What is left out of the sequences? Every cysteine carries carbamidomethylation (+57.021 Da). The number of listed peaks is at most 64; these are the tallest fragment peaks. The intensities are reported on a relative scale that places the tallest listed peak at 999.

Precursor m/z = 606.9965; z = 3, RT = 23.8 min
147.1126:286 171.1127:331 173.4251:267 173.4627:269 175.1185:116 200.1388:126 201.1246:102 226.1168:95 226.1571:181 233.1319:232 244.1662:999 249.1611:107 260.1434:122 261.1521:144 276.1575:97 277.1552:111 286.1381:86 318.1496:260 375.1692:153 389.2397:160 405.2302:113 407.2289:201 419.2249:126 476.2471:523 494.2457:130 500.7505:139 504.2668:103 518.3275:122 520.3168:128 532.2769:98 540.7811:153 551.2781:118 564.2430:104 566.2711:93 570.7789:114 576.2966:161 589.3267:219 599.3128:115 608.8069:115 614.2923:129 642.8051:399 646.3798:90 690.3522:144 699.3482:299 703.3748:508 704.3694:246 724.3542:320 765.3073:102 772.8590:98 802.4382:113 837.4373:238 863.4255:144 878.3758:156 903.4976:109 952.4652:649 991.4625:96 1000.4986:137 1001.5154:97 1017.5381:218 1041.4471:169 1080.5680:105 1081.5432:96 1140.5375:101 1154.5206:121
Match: KIYLQEQNVNIGSANK
Conf.: 0.99
Could also be: none found
Mods: none
Theoretical neutral mass: 1817.9636 Da
Precursor error: +2.3 ppm
Intensity explained: 31%
Bond coverage: 10 of 15
From protein: UDP-N-acetylglucosamine--N-acetylmuramyl-(pentapeptide) pyrophosphoryl-undecaprenol N-acetylglucosamine transferase (murG, Q8R5N5)
Protein's organism: Fusobacterium nucleatum
Neutral mass: 1817.968 Da
Order not fixed by the main ion series: K1-L4, E6-Q7, S13-A14
Annotated peaks:
147.1126 → y1
261.1521 → y2
419.2249 → y4
476.2471 → y5
500.7505 → b8-NH3^2
518.3275 → b4
589.3267 → y6
642.8051 → y12-NH3^2
646.3798 → b5
699.3482 → y13-NH3^2
703.3748 → y7
802.4382 → y8
837.4373 → y15-NH3^2
903.4976 → b7
1000.4986 → b8-NH3
1017.5381 → b8

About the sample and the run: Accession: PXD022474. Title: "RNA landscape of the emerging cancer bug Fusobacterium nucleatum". The origin of the sample is Fusobacterium nucleatum subsp. nucleatum ATCC 23726. Recorded for this sample: strain: ATCC 23726. Digestion: trypsin. MS/MS on Orbitrap Fusion, fragmentation by HCD.